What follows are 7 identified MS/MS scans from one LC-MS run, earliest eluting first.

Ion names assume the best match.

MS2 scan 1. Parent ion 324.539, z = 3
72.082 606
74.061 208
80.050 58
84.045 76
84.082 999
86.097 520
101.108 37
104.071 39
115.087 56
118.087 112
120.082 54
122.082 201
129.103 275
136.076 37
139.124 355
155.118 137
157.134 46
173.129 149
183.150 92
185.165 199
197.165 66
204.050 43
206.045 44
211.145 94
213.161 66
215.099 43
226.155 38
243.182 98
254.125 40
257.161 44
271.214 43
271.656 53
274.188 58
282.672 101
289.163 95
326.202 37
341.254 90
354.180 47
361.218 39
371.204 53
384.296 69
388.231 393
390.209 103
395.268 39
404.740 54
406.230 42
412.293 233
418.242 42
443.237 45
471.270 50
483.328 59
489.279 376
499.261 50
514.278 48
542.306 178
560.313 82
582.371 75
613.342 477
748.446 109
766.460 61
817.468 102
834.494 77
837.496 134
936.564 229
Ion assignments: imm. V = 72.082, imm. T = 74.061, imm. K-NH3 = 84.082, imm. L/I = 86.097, a(1)+ = 101.108, y(1)+ = 118.087, int. VI-CO = 185.165, b(2)-NH3+ = 211.145, int. VI = 213.161, y(2)-NH3+ = 257.161, y(5)-H2O++ = 271.656, y(2)+ = 274.188, b(3)+ = 341.254, y(3)-NH3+ = 371.204, a(4)+ = 384.296, y(3)+ = 388.231, b(4)-NH3+ = 395.268, b(4)+ = 412.293, int. ATNR = 443.237, y(4)-H2O+ = 471.270, b(5)+ = 483.328, y(4)+ = 489.279, y(5)-H2O+ = 542.306, y(5)+ = 560.313, y(6)-H2O+ = 613.342, b(8)-NH3+ = 837.496
Suggested sequence: KVIAATNRV 99%
Taxon: Homo sapiens; Neutral mass: 970.595 Da; Residues the ladder does not order: K1-I3

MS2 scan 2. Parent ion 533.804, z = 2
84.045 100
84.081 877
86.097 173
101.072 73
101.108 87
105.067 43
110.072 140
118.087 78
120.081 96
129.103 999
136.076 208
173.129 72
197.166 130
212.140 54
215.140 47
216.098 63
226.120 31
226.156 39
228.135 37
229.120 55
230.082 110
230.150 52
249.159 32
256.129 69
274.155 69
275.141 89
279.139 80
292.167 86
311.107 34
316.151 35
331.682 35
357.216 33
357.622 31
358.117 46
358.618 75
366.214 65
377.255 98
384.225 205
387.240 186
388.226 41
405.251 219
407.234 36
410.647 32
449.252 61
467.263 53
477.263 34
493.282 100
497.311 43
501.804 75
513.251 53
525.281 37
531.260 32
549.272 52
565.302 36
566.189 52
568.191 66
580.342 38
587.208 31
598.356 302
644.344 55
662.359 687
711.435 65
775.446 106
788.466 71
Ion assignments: imm. K-NH3 = 84.081, imm. L/I = 86.097, a(1)+ = 101.108, imm. Y = 136.076, y(2)-CH4SO+ = 215.140, int. PGT = 256.129, b(2)-H2O+ = 274.155, b(2)-NH3+ = 275.141, y(2)+ = 279.139, b(2)+ = 292.167, y(6)++ = 331.682, a(3)+ = 377.255, int. PGTK = 384.225, b(3)-H2O+ = 387.240, y(7)++ = 388.226, b(3)+ = 405.251, y(3)+ = 407.234, p-CH4SO++ = 501.804, int. PGTKM[Oxidation] = 531.260, y(5)+ = 565.302, y(6)-CH4SO+ = 598.356, y(6)-H2O+ = 644.344, y(6)+ = 662.359, y(7)+ = 775.446, b(7)+ = 788.466
Suggested sequence: KYIPGTKM[Oxidation]I 99%
Neutral mass: 1065.593 Da; Residues the ladder does not order: K1-Y2, G5-T6, M8-I9

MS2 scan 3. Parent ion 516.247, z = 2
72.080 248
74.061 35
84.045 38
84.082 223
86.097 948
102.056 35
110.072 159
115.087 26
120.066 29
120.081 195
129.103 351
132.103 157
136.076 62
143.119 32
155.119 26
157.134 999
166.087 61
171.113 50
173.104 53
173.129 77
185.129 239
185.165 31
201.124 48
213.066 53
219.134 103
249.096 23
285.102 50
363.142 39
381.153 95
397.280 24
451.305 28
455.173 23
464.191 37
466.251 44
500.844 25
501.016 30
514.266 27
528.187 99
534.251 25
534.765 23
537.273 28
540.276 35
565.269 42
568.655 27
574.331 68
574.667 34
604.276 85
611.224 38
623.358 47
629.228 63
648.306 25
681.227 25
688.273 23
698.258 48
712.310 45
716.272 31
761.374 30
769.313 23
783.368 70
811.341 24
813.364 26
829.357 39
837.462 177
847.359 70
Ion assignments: imm. T = 74.061, imm. E-H2O = 84.045, imm. L/I = 86.097, imm. E = 102.056, imm. H = 110.072, y(1)+ = 132.103, a(2)+ = 157.134, b(2)+ = 185.129, y(2)-H2O+ = 201.124, y(2)+ = 219.134, int. HM[Oxidation] = 285.102, int. NEH-H2O = 363.142, int. NEH = 381.153, int. NEHM[Oxidation] = 528.187, y(5)-CH4SO+ = 540.276, b(5)+ = 565.269, y(5)+ = 604.276, b(6)+ = 712.310, y(7)-CH4SO+ = 783.368, b(7)+ = 813.364, y(7)-H2O+ = 829.357, y(7)+ = 847.359
Suggested sequence: ALNEHM[Oxidation]TSL 99%
Taxon: Homo sapiens; Neutral mass: 1030.479 Da; Residues the ladder does not order: A1-L2, N3-E4

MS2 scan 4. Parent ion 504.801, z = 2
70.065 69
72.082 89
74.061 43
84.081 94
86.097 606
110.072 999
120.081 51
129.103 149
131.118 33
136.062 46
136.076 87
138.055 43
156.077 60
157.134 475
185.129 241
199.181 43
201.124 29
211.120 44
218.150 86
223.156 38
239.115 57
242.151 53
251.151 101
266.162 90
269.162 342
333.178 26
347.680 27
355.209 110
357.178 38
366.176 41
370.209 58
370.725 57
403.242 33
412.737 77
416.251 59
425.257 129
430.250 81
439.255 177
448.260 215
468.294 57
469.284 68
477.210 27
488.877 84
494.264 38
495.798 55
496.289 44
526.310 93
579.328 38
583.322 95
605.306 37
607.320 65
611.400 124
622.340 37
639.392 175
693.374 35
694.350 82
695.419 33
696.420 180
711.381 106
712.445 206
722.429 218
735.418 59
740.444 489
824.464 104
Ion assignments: imm. T = 74.061, imm. L/I = 86.097, imm. H = 110.072, int. LA-CO = 157.134, int. LA = 185.129, int. TH-CO = 211.120, int. TH = 239.115, y(4)++ = 242.151, y(2)-H2O+ = 251.151, y(2)+ = 269.162, y(3)+ = 370.209, b(7)++ = 370.725, b(8)-H2O++ = 430.250, b(8)++ = 439.255, b(4)+ = 469.284, p-H2O++ = 495.798, p-NH3++ = 496.289, b(5)+ = 526.310, a(6)+ = 611.400, b(6)+ = 639.392, a(7)+ = 712.445, b(7)-H2O+ = 722.429, b(7)+ = 740.444
Suggested sequence: RLAQGLTHL 98%
Taxon: Homo sapiens; Neutral mass: 1007.587 Da; Residues the ladder does not order: R1-Q4

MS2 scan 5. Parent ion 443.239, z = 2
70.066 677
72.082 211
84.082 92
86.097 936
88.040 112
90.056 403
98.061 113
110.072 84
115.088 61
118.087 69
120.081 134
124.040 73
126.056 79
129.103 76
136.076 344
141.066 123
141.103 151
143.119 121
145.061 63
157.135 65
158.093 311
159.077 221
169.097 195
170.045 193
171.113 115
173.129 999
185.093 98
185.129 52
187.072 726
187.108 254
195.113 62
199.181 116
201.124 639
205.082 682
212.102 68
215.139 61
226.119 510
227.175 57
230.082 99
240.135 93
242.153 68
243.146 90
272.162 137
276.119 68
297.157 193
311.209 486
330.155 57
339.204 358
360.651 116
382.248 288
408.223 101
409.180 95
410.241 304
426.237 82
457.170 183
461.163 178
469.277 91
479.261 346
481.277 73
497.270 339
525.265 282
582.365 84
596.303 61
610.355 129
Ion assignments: imm. P = 70.066, imm. L/I = 86.097, imm. D = 88.040, y(1)+ = 90.056, int. AP-CO = 141.103, int. GI-CO = 143.119, int. LA-CO = 157.135, int. AP = 169.097, int. GI = 171.113, a(2)+ = 173.129, int. LA = 185.129, y(2)-H2O+ = 187.072, b(2)+ = 201.124, y(2)+ = 205.082, int. PAG = 226.119, int. APA = 240.135, int. AGI = 242.153, b(3)+ = 272.162, y(3)+ = 276.119, int. APAG = 297.157, int. PAGI = 339.204, int. PAGIA = 410.241, a(6)+ = 469.277, b(6)-H2O+ = 479.261, b(6)+ = 497.270, int. PAGIAD = 525.265, a(7)+ = 582.365, y(7)-H2O+ = 596.303, b(7)+ = 610.355
Suggested sequence: SLAPAGIADA 95%
Taxon: Homo sapiens; Neutral mass: 884.463 Da; Residues the ladder does not order: S1-L2, P4-G6

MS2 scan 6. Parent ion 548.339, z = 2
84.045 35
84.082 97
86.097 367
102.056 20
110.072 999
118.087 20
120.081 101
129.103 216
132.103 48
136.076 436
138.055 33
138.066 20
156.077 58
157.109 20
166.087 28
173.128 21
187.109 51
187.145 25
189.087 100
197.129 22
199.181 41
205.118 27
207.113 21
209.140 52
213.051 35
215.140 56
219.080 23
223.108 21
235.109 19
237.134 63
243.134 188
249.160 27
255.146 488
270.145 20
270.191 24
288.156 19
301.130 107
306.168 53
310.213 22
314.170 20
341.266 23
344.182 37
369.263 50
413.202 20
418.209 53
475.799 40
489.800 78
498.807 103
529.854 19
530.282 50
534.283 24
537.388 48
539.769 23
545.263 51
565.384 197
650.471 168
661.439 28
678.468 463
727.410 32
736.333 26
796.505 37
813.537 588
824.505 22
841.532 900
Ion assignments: imm. L/I = 86.097, imm. H = 110.072, y(1)+ = 118.087, imm. Y = 136.076, int. VP = 197.129, y(2)-H2O+ = 237.134, y(2)+ = 255.146, b(2)+ = 270.191, int. YH = 301.130, int. LVP = 310.213, a(3)+ = 341.266, b(3)+ = 369.263, y(3)+ = 418.209, b(8)++ = 489.800, a(5)+ = 537.388, b(5)+ = 565.384, a(6)+ = 650.471, b(6)-NH3+ = 661.439, b(6)+ = 678.468, y(6)+ = 727.410, a(7)+ = 813.537, b(7)-NH3+ = 824.505, b(7)+ = 841.532
Suggested sequence: RLVPVLYHV 99%
Taxon: Homo sapiens; Neutral mass: 1094.663 Da; Residues the ladder does not order: R1-L2, P4-V5

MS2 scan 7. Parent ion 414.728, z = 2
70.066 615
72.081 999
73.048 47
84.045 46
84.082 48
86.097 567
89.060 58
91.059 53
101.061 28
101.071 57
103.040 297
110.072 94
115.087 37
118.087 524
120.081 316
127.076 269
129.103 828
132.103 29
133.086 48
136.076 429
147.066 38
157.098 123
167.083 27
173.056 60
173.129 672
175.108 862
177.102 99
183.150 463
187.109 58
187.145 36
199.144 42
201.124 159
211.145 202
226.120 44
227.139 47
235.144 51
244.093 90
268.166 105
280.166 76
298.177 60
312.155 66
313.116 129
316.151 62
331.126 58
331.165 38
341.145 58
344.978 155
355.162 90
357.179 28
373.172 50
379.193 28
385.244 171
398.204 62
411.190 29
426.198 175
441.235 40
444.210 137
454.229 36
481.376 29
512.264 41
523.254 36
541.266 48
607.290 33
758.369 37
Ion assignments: imm. P = 70.066, imm. V = 72.081, imm. L/I = 86.097, y(1)+ = 118.087, y(2)-H2O+ = 157.098, int. DG = 173.056, a(2)+ = 173.129, y(2)+ = 175.108, int. PI-CO = 183.150, b(2)+ = 201.124, int. PI = 211.145, int. GAP = 226.120, int. DGA = 244.093, int. PIG = 268.166, b(3)+ = 316.151, int. DGAP = 341.145, b(4)-H2O+ = 355.162, int. LDGA = 357.179, b(4)+ = 373.172, y(4)+ = 385.244, b(5)-H2O+ = 426.198, b(5)+ = 444.210, b(6)-H2O+ = 523.254, b(6)+ = 541.266
Suggested sequence: SLDGAPIGV 98%
Taxon: Homo sapiens; Neutral mass: 827.441 Da; Residues the ladder does not order: S1-L2

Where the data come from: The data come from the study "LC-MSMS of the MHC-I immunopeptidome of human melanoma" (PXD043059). Species sampled: Homo sapiens. Experimental condition: extract: MHC class I immunoprecipitated peptides. Prep note: protease digestion skipped. The instrument in this experiment was orbitrap.